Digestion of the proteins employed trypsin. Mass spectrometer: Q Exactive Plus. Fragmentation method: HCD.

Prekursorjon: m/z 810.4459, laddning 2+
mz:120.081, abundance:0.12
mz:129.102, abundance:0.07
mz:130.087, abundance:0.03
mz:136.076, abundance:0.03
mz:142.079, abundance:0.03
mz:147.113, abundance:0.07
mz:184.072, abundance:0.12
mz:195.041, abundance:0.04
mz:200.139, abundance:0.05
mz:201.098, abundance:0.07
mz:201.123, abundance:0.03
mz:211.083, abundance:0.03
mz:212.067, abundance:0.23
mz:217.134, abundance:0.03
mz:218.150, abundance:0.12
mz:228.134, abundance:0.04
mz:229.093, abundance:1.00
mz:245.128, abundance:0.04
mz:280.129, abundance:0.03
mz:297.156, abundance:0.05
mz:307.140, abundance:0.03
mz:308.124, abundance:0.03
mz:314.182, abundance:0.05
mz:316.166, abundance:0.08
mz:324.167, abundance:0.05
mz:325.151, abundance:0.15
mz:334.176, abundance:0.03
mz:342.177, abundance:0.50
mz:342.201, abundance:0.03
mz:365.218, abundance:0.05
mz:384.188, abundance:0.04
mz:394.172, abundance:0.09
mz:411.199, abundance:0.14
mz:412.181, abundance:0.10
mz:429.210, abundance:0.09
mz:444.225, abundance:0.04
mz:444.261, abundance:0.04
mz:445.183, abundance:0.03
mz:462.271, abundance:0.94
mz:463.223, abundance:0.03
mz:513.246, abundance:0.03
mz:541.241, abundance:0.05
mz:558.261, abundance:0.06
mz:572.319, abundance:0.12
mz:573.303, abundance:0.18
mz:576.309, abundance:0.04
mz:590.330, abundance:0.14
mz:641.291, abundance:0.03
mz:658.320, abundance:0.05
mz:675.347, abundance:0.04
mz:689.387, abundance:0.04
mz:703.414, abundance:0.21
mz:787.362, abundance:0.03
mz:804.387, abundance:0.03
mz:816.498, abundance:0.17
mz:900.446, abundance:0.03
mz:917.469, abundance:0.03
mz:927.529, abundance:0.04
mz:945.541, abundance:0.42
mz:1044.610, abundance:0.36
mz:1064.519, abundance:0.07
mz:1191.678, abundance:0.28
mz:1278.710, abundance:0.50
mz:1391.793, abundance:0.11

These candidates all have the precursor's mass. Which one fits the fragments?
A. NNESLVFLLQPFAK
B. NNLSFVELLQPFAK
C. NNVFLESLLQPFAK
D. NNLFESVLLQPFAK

Pick B, NNLSFVELLQPFAK.

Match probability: 99%
Interpreted peaks: 229.093 b2 | 462.271 y4 | 342.177 b3 | 1278.710 y11 | 945.541 y8 | 1044.610 y9 | 1191.678 y10 | 212.067 b2-NH3 | 703.414 y6 | 573.303 y5-NH3 | 816.498 y7 | 325.151 b3-NH3 | 411.199 b4-H2O | 590.330 y5 | 218.150 y2 | 120.081 imm(F) | 1391.793 y12 | 412.181 b4-NH3 | 429.210 b4 | 316.166 PFA internal | 201.098 a2 | 147.113 y1 | 129.102 y1-H2O | 200.139 y2-H2O | 658.320 b6-NH3 | 324.167 b3-H2O | 314.182 a3 | 365.218 y3 | 675.347 b6 | 444.261 y4-H2O | 245.128 PF internal | 444.225 QPFA internal | 228.134 NL internal | 927.529 y8-H2O | 804.387 b7 | 201.123 y2-NH3 | 900.446 b8-NH3 | 130.087 y1-NH3 | 334.176 SFV internal | 217.134 PF-CO internal | 917.469 b8 | 211.083 b2-H2O | 787.362 b7-NH3 | 342.201 VEL internal